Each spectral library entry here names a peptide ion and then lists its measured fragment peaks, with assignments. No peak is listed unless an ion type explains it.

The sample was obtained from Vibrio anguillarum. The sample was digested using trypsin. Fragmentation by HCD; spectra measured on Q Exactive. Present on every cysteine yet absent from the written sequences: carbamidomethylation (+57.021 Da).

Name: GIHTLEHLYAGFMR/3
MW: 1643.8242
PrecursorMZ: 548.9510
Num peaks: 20
120.081 60 imm F
136.076 64 imm Y
143.118 100 a2
158.093 8 y1-NH3
171.113 4 b2
175.119 52 y1
289.133 20 y2-NH3
290.161 33 b3-H2O
292.131 4 int(YAG)
308.172 15 b3
391.210 4 b4-H2O
409.219 6 b4
481.242 14 int(HTLE)
485.252 6 int(HLYA)
504.295 6 b5-H2O
510.251 18 y4
581.288 45 y5
651.349 7 b6
744.351 49 y6
857.440 18 y7
Confidence in the match: 0.99

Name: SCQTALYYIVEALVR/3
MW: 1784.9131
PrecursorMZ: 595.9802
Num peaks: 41
136.076 100 imm Y
157.134 1 int(AL-CO)
158.092 2 y1-NH3
173.092 1 int(TA)
175.119 22 y1
185.129 2 int(AL)
185.165 5 int(IV-CO)
201.087 2 int(EA)
201.124 7 int(VE-CO)
212.103 1 int(QT-H2O)
213.160 4 int(IV)
229.118 6 int(VE)
230.114 5 int(QT)
248.071 1 b2
249.160 7 int(LY-CO)
257.161 4 y2-NH3
274.188 6 y2
277.155 4 int(LY)
289.096 2 int(CQ)
299.139 4 int(YY-CO)
300.155 4 int(VEA)
327.134 1 int(YY)
348.190 2 int(ALY)
370.246 1 y3-NH3
376.129 1 b3
387.272 6 y3
413.240 4 int(IVEA)
458.309 16 y4
459.166 2 b4-H2O
477.177 2 b4
530.204 4 b5-H2O
548.214 4 b5
587.352 22 y5
643.292 2 b6-H2O
661.297 1 b6
686.420 24 y6
799.503 11 y7
806.352 2 b7-H2O
824.363 4 b7
962.569 4 y8
987.427 1 b8
Confidence in the match: 0.99